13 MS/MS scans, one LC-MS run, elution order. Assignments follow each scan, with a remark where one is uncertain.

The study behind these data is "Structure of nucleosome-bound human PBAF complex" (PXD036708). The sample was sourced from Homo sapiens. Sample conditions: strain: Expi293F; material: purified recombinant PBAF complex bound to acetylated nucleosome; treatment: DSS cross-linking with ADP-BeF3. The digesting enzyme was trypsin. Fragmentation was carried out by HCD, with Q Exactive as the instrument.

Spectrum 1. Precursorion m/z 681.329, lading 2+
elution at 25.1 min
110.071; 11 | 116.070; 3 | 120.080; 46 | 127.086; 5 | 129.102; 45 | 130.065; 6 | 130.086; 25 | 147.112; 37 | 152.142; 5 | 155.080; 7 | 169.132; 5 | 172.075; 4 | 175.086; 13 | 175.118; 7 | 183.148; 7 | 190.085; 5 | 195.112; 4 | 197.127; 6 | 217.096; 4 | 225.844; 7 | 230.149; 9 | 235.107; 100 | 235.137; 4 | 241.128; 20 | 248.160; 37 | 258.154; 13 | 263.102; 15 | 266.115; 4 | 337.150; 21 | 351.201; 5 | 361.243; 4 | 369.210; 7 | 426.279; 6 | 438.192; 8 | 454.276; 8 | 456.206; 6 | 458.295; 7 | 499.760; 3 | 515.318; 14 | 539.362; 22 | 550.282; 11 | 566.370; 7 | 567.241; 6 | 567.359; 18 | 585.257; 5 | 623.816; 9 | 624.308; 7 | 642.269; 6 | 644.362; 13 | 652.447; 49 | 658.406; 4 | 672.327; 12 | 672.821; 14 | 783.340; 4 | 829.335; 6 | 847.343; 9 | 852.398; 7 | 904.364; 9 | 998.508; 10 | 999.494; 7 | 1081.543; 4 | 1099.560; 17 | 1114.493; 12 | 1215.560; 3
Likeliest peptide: DFTD[-18.0106]EKEGPITK (60%); or DFTDE[-18.0106]KEGPITK (25%); or DFT[-18.0106]DEKEGPITK (5%)
Marked peaks (first sequence):
| m/z | ion |
|---|---|
| 147.112 | y1 |
| 248.160 | y2 |
| 361.243 | y3 |
| 458.295 | y4 |
| 515.318 | y5 |
| 644.362 | y6 |
| 998.508 | y9 |
| 499.760 | y9^2 |
| 1099.560 | y10 |
| 550.282 | y10^2 |
| 623.816 | y11^2 |
| 263.102 | b2 |
| 847.343 | b7 |
| 904.364 | b8 |
| 1114.493 | b10 |
| 129.102 | y1-H2O |
| 130.086 | y1-NH3 |
| 230.149 | y2-H2O |
| 1081.543 | y10-H2O |
| 829.335 | b7-H2O |
| 235.107 | a2 |
| 672.327 | prec-H2O^2 |
| 672.821 | prec-NH3^2 |
| 127.086 | GP-CO internal |
| 155.080 | GP internal |
| 369.210 | GPIT internal |
| 456.206 | TD[-18.0106]EK internal |
| 120.080 | immonium F |

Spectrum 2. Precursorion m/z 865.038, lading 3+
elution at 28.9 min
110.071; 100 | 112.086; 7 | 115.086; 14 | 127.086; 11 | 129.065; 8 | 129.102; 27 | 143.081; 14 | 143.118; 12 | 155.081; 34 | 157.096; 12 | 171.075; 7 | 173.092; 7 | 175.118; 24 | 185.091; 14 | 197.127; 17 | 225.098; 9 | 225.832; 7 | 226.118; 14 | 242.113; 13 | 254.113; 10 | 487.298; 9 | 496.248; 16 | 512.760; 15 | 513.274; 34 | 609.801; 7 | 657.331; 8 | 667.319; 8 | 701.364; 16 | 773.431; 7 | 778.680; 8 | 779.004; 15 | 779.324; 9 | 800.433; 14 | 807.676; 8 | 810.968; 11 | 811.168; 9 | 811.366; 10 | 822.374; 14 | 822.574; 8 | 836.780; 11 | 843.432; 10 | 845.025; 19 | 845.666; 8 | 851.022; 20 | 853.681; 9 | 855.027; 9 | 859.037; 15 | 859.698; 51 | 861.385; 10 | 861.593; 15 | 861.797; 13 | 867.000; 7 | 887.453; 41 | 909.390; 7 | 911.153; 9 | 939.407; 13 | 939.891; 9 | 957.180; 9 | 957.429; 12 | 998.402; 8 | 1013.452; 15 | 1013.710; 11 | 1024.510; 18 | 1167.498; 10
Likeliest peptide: ATSPSSSVSGDFDDGHHSVSTPGPSR and a sodium ion in place of a proton (+21.982 Da), position not fixed by the fragments (40%)
Marked peaks:
| m/z | ion |
|---|---|
| 175.118 | y1 |
| 513.274 | y5 |
| 701.364 | y7 |
| 800.433 | y8 |
| 887.453 | y9 |
| 1024.510 | y10 |
| 512.760 | y10^2 |
| 609.801 | y12^2 |
| 667.319 | y13^2 |
| 1167.498 | y23^2 |
| 807.676 | y24^3 |
| 173.092 | b2 |
| 861.385 | b10 |
| 998.402 | b11 |
| 496.248 | y5-NH3 |
| 155.081 | b2-H2O |
| 242.113 | b3-H2O |
| 859.037 | prec-H2O^3 |
| 157.096 | SP-CO internal |
| 185.091 | SP internal |
| 225.098 | HS internal |
| 110.071 | immonium H |
| 112.086 | immonium R-NH3 |

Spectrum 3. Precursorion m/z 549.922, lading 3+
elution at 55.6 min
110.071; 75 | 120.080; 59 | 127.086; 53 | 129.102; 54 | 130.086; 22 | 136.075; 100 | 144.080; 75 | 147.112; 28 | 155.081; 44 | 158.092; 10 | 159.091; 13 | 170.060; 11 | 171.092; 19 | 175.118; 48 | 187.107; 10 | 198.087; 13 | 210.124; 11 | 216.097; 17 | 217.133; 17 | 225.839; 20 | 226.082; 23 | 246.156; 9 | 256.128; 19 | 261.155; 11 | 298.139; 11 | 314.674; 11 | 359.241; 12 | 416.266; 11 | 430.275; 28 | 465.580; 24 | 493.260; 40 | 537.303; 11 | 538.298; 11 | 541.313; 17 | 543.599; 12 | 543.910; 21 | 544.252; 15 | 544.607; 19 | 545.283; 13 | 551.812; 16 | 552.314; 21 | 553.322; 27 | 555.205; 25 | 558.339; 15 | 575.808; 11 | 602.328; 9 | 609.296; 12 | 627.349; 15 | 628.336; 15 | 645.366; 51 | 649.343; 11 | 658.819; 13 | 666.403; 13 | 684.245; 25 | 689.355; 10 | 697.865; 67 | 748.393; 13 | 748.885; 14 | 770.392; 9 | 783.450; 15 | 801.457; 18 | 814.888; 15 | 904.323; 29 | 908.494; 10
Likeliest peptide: QD[-18.0106]VDDEYGVSQALAR (25%); or QDVD[-18.0106]DEYGVSQALAR (25%); or QDVDD[-18.0106]EYGVSQALAR (25%); or QDVDDE[-18.0106]YGVSQALAR (10%)
Marked peaks (first sequence):
| m/z | ion |
|---|---|
| 175.118 | y1 |
| 246.156 | y2 |
| 359.241 | y3 |
| 430.275 | y4 |
| 558.339 | y5 |
| 645.366 | y6 |
| 801.457 | y8 |
| 226.082 | b2 |
| 555.205 | b5 |
| 684.245 | b6 |
| 904.323 | b8 |
| 158.092 | y1-NH3 |
| 541.313 | y5-NH3 |
| 627.349 | y6-H2O |
| 628.336 | y6-NH3 |
| 314.674 | y6-NH3^2 |
| 783.450 | y8-H2O |
| 198.087 | a2 |
| 544.252 | prec-NH3^3 |
| 136.075 | immonium Y |

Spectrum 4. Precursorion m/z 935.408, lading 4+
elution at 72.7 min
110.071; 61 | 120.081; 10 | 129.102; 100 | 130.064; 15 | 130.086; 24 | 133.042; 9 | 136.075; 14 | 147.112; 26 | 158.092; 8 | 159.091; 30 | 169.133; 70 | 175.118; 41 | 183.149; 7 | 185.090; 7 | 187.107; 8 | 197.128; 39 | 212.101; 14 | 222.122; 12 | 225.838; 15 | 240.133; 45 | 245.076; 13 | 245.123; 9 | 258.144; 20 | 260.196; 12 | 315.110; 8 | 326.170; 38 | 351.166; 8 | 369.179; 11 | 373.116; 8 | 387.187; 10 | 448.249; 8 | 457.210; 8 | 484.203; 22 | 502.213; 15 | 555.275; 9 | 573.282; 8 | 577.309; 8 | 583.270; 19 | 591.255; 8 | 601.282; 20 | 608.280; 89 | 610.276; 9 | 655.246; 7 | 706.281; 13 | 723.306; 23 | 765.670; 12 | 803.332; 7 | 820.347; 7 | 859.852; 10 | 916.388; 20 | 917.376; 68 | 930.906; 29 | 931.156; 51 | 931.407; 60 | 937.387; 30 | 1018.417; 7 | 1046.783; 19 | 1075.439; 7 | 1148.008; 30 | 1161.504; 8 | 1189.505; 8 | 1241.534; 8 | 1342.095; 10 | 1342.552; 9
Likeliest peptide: EKEDVPVEMSNGEPGC[+57.0215]HYFEQLH[+57.0215]YNDMWLK (15%); or EKEDVPVEMSNGEPGC[+57.0215]H[+57.0215]YFEQLHYNDMWLK (10%)
Marked peaks (first sequence):
| m/z | ion |
|---|---|
| 147.112 | y1 |
| 260.196 | y2 |
| 577.309 | y4 |
| 1148.008 | y17^2 |
| 765.670 | y17^3 |
| 1046.783 | y25^3 |
| 258.144 | b2 |
| 387.187 | b3 |
| 502.213 | b4 |
| 601.282 | b5 |
| 129.102 | y1-H2O |
| 130.086 | y1-NH3 |
| 240.133 | b2-H2O |
| 369.179 | b3-H2O |
| 185.090 | b3-H2O^2 |
| 484.203 | b4-H2O |
| 583.270 | b5-H2O |
| 1241.534 | b11-NH3 |
| 573.282 | a5 |
| 930.906 | prec-H2O^4 |
| 931.156 | prec-NH3^4 |
| 315.110 | PGC[+57.0215] internal |
| 326.170 | PVE internal |
| 457.210 | PVEM internal |
| 110.071 | immonium H |
| 120.081 | immonium F |
| 133.042 | immonium C(cam) |
| 136.075 | immonium Y |
| 159.091 | immonium W |
| 931.407 | prec-NH3^4 iso1 |

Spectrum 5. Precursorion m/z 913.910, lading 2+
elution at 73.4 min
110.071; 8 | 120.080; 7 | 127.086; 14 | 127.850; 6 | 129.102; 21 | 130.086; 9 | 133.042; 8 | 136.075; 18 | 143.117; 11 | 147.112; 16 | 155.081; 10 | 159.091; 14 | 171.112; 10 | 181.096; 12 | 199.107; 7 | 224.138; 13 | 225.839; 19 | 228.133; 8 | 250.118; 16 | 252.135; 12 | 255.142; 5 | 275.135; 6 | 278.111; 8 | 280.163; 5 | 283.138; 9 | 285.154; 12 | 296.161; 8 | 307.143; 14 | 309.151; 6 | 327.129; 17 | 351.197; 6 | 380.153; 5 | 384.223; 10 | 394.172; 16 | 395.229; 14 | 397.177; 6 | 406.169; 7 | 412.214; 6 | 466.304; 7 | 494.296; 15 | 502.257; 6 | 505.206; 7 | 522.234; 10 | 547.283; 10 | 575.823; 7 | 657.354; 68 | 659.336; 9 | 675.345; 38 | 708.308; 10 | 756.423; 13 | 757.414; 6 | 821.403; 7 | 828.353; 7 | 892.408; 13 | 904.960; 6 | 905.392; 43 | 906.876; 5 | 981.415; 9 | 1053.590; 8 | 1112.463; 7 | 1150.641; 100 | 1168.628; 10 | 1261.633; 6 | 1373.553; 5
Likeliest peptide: K[+43.0058]PGQNFMC[+57.0215]LWQSC[+57.0215]K (65%); or [+43.0058]-KPGQNFMC[+57.0215]LWQSC[+57.0215]K (20%)
Marked peaks (first sequence):
| m/z | ion |
|---|---|
| 147.112 | y1 |
| 307.143 | y2 |
| 394.172 | y3 |
| 522.234 | y4 |
| 708.308 | y5 |
| 821.403 | y6 |
| 981.415 | y7 |
| 1112.463 | y8 |
| 1373.553 | y10 |
| 828.353 | y13^2 |
| 129.102 | y1-H2O |
| 130.086 | y1-NH3 |
| 505.206 | y4-NH3 |
| 252.135 | b2-NH3 |
| 309.151 | b3-NH3 |
| 905.392 | prec-NH3^2 |
| 283.138 | PGQ internal |
| 397.177 | PGQN internal |
| 120.080 | immonium F |
| 133.042 | immonium C(cam) |
| 159.091 | immonium W |

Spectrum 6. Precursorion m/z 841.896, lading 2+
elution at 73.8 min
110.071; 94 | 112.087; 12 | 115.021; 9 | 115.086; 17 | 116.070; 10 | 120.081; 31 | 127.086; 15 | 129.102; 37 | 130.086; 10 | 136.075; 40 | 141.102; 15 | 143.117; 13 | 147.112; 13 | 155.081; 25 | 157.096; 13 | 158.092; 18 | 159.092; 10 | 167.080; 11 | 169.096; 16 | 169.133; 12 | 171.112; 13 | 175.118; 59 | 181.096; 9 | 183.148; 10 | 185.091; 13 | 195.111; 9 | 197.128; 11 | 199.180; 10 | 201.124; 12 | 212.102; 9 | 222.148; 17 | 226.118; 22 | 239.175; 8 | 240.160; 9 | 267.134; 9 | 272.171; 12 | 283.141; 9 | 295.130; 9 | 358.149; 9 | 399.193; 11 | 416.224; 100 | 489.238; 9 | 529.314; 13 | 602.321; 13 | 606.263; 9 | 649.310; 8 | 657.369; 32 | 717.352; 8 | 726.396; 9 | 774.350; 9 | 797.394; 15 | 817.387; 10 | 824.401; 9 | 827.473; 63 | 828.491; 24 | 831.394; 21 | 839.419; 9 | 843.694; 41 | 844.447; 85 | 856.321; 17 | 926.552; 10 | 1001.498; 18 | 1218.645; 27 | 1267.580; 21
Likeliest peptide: GYHTFC[+47.9847]VGLGAIPSGR (90%)
Matched intensity: 50%
Bond coverage: 8 of 15
Marked peaks:
| m/z | ion |
|---|---|
| 175.118 | y1 |
| 416.224 | y4 |
| 529.314 | y5 |
| 657.369 | y7 |
| 827.473 | y9 |
| 926.552 | y10 |
| 358.149 | b3 |
| 606.263 | b5 |
| 856.321 | b7 |
| 1267.580 | b12 |
| 158.092 | y1-NH3 |
| 399.193 | y4-NH3 |
| 129.102 | VG-CO internal |
| 143.117 | GL-CO internal |
| 157.096 | VG internal |
| 167.080 | PS-H2O internal |
| 171.112 | GL internal |
| 185.091 | PS internal |
| 110.071 | immonium H |
| 112.087 | immonium R-NH3 |
| 120.081 | immonium F |
| 136.075 | immonium Y |

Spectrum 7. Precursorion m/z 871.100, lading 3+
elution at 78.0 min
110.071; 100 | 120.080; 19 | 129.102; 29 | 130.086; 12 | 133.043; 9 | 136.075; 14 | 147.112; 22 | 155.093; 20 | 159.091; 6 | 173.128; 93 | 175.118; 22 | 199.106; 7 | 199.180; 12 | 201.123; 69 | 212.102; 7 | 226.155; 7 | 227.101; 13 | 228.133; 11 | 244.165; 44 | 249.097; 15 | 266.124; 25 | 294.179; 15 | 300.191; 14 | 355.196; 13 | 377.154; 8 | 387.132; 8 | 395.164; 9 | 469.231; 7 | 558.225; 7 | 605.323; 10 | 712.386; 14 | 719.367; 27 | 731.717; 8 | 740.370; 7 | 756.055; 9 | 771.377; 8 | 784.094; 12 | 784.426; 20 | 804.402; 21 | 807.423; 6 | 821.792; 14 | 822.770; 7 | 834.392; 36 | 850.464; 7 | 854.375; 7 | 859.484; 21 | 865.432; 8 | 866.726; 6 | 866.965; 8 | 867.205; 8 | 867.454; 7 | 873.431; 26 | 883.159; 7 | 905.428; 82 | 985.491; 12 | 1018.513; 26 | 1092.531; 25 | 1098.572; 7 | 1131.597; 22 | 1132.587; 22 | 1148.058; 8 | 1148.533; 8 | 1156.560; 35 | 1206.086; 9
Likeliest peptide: SLVQNNC[+57.0215]LSRPN[-17.0265]IFLC[+57.0215]PEIEPK (15%); or SLVQNN[-17.0265]C[+57.0215]LSRPNIFLC[+57.0215]PEIEPK (10%); or SLVQN[-17.0265]NC[+57.0215]LSRPNIFLC[+57.0215]PEIEPK (10%)
Marked peaks (first sequence):
| m/z | ion |
|---|---|
| 147.112 | y1 |
| 244.165 | y2 |
| 712.386 | y6 |
| 985.491 | y8 |
| 1092.531 | y18^2 |
| 1156.560 | y19^2 |
| 771.377 | y19^3 |
| 1206.086 | y20^2 |
| 804.402 | y20^3 |
| 201.123 | b2 |
| 300.191 | b3 |
| 740.370 | b13^2 |
| 129.102 | y1-H2O |
| 130.086 | y1-NH3 |
| 226.155 | y2-H2O |
| 355.196 | y3-H2O |
| 173.128 | a2 |
| 865.432 | prec-NH3^3 |
| 387.132 | C[+57.0215]PE internal |
| 469.231 | PEIE internal |
| 120.080 | immonium F |
| 133.043 | immonium C(cam) |

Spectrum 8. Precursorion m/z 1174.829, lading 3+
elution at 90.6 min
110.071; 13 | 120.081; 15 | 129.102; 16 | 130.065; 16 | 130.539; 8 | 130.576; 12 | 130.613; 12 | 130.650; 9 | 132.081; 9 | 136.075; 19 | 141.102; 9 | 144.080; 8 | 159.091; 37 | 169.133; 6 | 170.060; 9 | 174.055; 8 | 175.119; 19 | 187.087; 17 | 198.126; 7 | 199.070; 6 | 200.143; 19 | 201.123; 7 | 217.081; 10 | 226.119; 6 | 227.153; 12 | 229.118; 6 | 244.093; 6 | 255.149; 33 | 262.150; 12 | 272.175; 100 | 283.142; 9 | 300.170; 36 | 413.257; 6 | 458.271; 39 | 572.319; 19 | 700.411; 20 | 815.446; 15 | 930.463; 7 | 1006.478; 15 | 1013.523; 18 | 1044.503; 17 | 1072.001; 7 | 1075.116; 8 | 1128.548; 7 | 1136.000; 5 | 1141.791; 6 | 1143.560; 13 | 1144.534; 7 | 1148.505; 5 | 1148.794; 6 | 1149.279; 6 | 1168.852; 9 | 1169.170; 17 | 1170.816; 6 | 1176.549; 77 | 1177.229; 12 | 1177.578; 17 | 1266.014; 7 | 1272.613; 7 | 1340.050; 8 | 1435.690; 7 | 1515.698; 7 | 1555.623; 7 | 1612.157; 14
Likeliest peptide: WILDTDTFNEW[+31.9898]M[+15.9949]NEEDYEVNDDKNPVSR (80%)
Marked peaks:
| m/z | ion |
|---|---|
| 175.119 | y1 |
| 262.150 | y2 |
| 458.271 | y4 |
| 572.319 | y5 |
| 700.411 | y6 |
| 930.463 | y8 |
| 1044.503 | y9 |
| 1143.560 | y10 |
| 1272.613 | y11 |
| 1435.690 | y12 |
| 1266.014 | y20^2 |
| 1555.623 | y25^2 |
| 1612.157 | y26^2 |
| 1075.116 | y26^3 |
| 300.170 | b2 |
| 413.257 | b3 |
| 272.175 | a2 |
| 1169.170 | prec-NH3^3 |
| 199.070 | DT-H2O internal |
| 201.123 | LD-CO internal |
| 217.081 | DT internal |
| 229.118 | LD internal |
| 244.093 | NE internal |
| 120.081 | immonium F |
| 136.075 | immonium Y |
| 159.091 | immonium W |

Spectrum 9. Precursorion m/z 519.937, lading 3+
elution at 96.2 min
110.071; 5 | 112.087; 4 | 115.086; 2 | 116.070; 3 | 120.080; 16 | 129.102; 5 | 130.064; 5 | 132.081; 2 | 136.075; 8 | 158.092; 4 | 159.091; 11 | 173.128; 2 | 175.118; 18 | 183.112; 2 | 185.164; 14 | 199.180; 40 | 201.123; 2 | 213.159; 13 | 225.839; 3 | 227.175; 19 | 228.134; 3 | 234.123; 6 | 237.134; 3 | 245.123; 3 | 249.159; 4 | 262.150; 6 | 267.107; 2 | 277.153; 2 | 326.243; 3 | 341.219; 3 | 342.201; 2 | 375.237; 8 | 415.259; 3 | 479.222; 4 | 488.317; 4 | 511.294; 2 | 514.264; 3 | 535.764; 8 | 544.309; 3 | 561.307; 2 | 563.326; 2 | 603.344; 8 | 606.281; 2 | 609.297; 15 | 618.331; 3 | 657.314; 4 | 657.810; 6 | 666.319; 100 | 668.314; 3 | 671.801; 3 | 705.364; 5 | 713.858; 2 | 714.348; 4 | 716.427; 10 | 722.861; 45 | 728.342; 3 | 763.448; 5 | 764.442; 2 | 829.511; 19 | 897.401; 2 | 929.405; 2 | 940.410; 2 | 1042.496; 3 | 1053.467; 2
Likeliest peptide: ILNFLTESGWISR, carrying a sodium ion in place of a proton (+21.982 Da) at an undetermined site (90%)
Marked peaks:
| m/z | ion |
|---|---|
| 175.118 | y1 |
| 262.150 | y2 |
| 375.237 | y3 |
| 561.307 | y4 |
| 618.331 | y5 |
| 705.364 | y6 |
| 479.222 | y8^2 |
| 535.764 | y9^2 |
| 609.297 | y10^2 |
| 666.319 | y11^2 |
| 722.861 | y12^2 |
| 227.175 | b2 |
| 341.219 | b3 |
| 158.092 | y1-NH3 |
| 245.123 | y2-NH3 |
| 940.410 | y8-NH3 |
| 657.314 | y11-H2O^2 |
| 657.810 | y11-NH3^2 |
| 713.858 | y12-H2O^2 |
| 714.348 | y12-NH3^2 |
| 199.180 | a2 |
| 514.264 | prec-NH3^3 |
| 173.128 | IS-CO internal |
| 183.112 | IS-H2O internal |
| 201.123 | IS internal |
| 228.134 | LN internal |
| 112.087 | immonium R-NH3 |
| 120.080 | immonium F |
| 159.091 | immonium W |

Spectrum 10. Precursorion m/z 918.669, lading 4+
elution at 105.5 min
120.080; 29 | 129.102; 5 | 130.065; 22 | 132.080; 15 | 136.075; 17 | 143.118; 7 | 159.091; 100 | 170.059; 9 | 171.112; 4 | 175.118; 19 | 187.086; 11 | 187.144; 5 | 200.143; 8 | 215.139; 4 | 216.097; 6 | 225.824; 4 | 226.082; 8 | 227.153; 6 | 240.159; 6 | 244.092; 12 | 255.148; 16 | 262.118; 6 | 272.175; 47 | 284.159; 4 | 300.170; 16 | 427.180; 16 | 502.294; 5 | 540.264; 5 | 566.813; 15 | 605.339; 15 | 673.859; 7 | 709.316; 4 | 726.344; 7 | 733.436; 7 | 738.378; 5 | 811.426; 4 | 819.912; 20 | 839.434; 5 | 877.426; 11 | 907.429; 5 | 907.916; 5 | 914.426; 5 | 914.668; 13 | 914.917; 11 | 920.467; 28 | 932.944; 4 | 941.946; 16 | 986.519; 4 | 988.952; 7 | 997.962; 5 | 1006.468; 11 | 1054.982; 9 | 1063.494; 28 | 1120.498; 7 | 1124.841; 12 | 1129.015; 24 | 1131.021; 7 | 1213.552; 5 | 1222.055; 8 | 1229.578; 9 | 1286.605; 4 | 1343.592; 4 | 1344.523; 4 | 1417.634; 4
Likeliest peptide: WILD[-18.0106]TDIFNEWMNEEDYEVDENRKPVSFR (30%); or WILDTD[-18.0106]IFNEWMNEEDYEVDENRKPVSFR (30%); or WILDT[-18.0106]DIFNEWMNEEDYEVDENRKPVSFR (25%)
Marked peaks (first sequence):
| m/z | ion |
|---|---|
| 175.118 | y1 |
| 605.339 | y5 |
| 733.436 | y6 |
| 502.294 | y8^2 |
| 566.813 | y9^2 |
| 673.859 | y11^2 |
| 738.378 | y12^2 |
| 819.912 | y13^2 |
| 877.426 | y14^2 |
| 941.946 | y15^2 |
| 1006.468 | y16^2 |
| 1063.494 | y17^2 |
| 1129.015 | y18^2 |
| 1222.055 | y19^2 |
| 1343.592 | y21^2 |
| 1124.841 | y27^3 |
| 300.170 | b2 |
| 726.344 | b6 |
| 839.434 | b7 |
| 1229.578 | b10 |
| 932.944 | y15-H2O^2 |
| 997.962 | y16-NH3^2 |
| 1054.982 | y17-NH3^2 |
| 1120.498 | y18-NH3^2 |
| 272.175 | a2 |
| 216.097 | NE-CO internal |
| 226.082 | NE-H2O internal |
| 244.092 | NE internal |
| 262.118 | FN internal |
| 284.159 | PVS internal |
| 427.180 | LD[-18.0106]TD internal |
| 120.080 | immonium F |
| 136.075 | immonium Y |
| 159.091 | immonium W |

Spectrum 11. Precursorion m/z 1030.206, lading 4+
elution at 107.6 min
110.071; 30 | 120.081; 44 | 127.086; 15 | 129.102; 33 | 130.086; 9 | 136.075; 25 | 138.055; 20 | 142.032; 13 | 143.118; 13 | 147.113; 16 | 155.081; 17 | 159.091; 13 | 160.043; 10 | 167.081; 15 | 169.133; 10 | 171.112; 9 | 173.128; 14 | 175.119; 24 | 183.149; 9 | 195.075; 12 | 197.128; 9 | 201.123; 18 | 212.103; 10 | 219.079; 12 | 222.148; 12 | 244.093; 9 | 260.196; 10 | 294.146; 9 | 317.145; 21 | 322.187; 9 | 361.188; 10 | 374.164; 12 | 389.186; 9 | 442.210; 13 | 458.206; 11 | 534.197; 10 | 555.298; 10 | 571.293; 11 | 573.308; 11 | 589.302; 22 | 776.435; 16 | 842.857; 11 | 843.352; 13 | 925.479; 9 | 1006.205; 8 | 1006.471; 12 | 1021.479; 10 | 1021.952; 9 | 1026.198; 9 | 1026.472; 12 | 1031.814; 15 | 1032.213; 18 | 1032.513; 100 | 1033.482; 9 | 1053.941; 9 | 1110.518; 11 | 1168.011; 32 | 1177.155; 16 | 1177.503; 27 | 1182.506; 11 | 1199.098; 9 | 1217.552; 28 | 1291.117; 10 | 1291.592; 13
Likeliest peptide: AM[+15.9949]GISIPS[+79.9663]PVMENNFVDLTEDTEEPKKTDVAEC[+57.0215]GPGGS (70%)
Marked peaks:
| m/z | ion |
|---|---|
| 317.145 | y4 |
| 374.164 | y5 |
| 534.197 | y6 |
| 1177.503 | y12 |
| 1053.941 | y20^2 |
| 1110.518 | y21^2 |
| 1168.011 | y22^2 |
| 1217.552 | y23^2 |
| 1177.155 | y32^3 |
| 219.079 | b2 |
| 389.186 | b4 |
| 589.302 | b6 |
| 155.081 | b2-CH4SO |
| 212.103 | b3-CH4SO |
| 458.206 | b5-H2O |
| 571.293 | b6-H2O |
| 361.188 | a4 |
| 120.081 | immonium F |

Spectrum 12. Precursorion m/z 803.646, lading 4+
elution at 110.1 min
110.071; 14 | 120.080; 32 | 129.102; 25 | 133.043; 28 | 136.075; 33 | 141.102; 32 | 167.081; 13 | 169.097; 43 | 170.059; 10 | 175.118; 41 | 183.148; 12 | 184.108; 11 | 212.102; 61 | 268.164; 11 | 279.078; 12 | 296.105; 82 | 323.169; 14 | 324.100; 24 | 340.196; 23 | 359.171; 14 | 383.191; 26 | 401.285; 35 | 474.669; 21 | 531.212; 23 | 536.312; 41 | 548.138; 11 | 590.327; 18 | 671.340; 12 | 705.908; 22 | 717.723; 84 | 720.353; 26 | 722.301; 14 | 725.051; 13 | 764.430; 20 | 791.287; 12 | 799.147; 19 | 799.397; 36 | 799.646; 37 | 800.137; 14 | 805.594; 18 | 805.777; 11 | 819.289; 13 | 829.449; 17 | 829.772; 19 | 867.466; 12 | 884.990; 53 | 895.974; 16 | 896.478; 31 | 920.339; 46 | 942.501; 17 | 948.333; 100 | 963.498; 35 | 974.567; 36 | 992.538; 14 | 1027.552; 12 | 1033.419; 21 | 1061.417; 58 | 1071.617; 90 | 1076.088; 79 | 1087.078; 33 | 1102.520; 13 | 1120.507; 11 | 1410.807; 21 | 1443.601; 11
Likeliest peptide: C[+57.0215]YSDSLAEIPAVDPNFPNKPPLTFDIIR with a sodium ion in place of a proton (+21.982 Da) (unlocalised) (90%)
Marked peaks:
| m/z | ion |
|---|---|
| 175.118 | y1 |
| 401.285 | y3 |
| 764.430 | y6 |
| 974.567 | y8 |
| 1071.617 | y9 |
| 536.312 | y9^2 |
| 1410.807 | y12 |
| 705.908 | y12^2 |
| 884.990 | y15^2 |
| 590.327 | y15^3 |
| 942.501 | y16^2 |
| 1027.552 | y18^2 |
| 1076.088 | y19^2 |
| 717.723 | y19^3 |
| 963.498 | y26^3 |
| 324.100 | b2 |
| 548.138 | b4 |
| 819.289 | b7 |
| 948.333 | b8 |
| 1061.417 | b9 |
| 1443.601 | b13 |
| 133.043 | a1 |
| 296.105 | a2 |
| 920.339 | a8 |
| 1033.419 | a9 |
| 799.147 | prec-H2O^4 |
| 799.397 | prec-NH3^4 |
| 141.102 | PA-CO internal |
| 169.097 | PA internal |
| 184.108 | PN-CO internal |
| 212.102 | PN internal |
| 268.164 | PAV internal |
| 340.196 | PNK internal |
| 359.171 | PNF internal |
| 383.191 | PAVD internal |
| 671.340 | PPLTFD internal |
| 120.080 | immonium F |
| 136.075 | immonium Y |
| 799.646 | prec-NH3^4 iso1 |

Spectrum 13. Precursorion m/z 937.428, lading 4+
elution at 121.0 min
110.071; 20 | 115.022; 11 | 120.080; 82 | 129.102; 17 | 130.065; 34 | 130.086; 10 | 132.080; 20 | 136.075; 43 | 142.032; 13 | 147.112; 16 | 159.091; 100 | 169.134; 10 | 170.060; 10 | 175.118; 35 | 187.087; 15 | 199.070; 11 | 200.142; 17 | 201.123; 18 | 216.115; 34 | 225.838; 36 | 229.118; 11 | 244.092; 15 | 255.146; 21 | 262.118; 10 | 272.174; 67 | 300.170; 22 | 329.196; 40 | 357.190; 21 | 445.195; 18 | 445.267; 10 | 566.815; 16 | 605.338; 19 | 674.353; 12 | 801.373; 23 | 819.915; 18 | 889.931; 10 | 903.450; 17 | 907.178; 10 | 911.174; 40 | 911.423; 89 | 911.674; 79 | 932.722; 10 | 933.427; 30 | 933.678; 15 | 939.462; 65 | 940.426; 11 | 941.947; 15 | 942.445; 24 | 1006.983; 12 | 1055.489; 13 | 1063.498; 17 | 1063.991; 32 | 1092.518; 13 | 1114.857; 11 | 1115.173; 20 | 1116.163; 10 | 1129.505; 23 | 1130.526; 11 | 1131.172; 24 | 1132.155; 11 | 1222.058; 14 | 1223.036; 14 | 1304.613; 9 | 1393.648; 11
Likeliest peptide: [+57.0215]-WILDTDIFNEWMNEEDYEVDENRKPVSFR (10%); or WILD[+57.0215]TDIFNEWMNEEDYEVDENRKPVSFR (10%); or WILDTD[+57.0215]IFNEWMNEEDYEVDENRKPVSFR (10%)
Marked peaks (first sequence):
| m/z | ion |
|---|---|
| 175.118 | y1 |
| 605.338 | y5 |
| 445.267 | y7^2 |
| 566.815 | y9^2 |
| 819.915 | y13^2 |
| 941.947 | y15^2 |
| 1063.498 | y17^2 |
| 1222.058 | y19^2 |
| 357.190 | b2 |
| 801.373 | b6 |
| 1304.613 | b10 |
| 933.427 | y15-NH3^2 |
| 216.115 | a1 |
| 329.196 | a2 |
| 120.080 | immonium F |
| 136.075 | immonium Y |
| 159.091 | immonium W |
| 942.445 | y15^2 iso1 |
| 1063.991 | y17^2 iso1 |